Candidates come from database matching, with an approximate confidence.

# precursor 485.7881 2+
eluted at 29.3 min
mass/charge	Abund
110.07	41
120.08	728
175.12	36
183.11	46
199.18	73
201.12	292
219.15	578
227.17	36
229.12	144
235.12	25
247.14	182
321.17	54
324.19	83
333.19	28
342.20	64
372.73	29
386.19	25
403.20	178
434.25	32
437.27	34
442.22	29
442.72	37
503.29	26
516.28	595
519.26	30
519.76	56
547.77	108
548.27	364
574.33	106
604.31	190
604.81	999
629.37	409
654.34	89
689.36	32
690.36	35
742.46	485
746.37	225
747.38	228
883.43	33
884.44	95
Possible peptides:
1. EVLLLNNR	0.99
Modifications: none
Molecular formula: C42H75N13O13
Monoisotopic mass: 969.5607 Da
Precursor mass error: +0.9 ppm
Share of listed intensity explained: 34%
Bond coverage: 5 of 7
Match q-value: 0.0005
Taxon: Cannabis sativa
Precursor neutral mass: 969.562 Da
Stretches of unproven order: E1-V2
Fragment ions: 516.28 y4; 742.46 y6; 629.37 y5; 201.12 a2; 403.20 y3; 229.12 b2; 324.19 b3-H2O; 342.20 b3; 175.12 y1; 437.27 b4-H2O
Probable second peptide in the scan: FVIGGPHGDAGLTGR [z=3] - 247.14 b2; 333.19 y3; 503.29 y5; 574.33 y6; 689.36 y7; 746.37 y8; 883.43 y9

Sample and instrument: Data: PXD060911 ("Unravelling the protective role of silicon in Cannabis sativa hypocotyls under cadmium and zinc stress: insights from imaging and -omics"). The sample comes from Cannabis sativa. Recorded for this sample: material: hypocotyl; treatment: cadmium + silicon. Proteolytic enzyme: trypsin. Measured on TripleTOF 6600 (CID).